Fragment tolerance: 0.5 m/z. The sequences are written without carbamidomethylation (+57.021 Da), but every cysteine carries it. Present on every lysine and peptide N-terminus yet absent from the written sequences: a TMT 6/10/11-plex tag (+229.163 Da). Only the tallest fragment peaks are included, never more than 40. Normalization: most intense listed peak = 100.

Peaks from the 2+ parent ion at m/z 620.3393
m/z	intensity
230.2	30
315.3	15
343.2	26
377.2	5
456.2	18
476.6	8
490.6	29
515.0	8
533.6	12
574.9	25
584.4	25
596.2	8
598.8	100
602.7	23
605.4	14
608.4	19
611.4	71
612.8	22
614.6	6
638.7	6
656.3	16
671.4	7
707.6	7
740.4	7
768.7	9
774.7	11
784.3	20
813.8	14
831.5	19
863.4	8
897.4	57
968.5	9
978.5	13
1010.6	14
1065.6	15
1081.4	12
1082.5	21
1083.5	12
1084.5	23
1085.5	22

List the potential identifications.
ILQSCFSR
Conf.: 0.99

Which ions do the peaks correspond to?
- 315.3: a1
- 343.2: b1
- 456.2: b2
- 584.4: b3
- 611.4: prec-H2O++
- 656.3: y5
- 671.4: b4
- 784.3: y6
- 831.5: b5
- 897.4: y7
- 978.5: b6
- 1065.6: b7

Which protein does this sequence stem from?
Protein BIM1 (BIM1, P40013), residues 68 to 75.

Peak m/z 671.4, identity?
m/z: 671.4 | Ion: b4 | Description: the first 4 residues (ILQS), charge 1+

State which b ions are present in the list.
b1, b2, b3, b4, b5, b6 and b7.

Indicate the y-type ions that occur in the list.
y5, y6 and y7.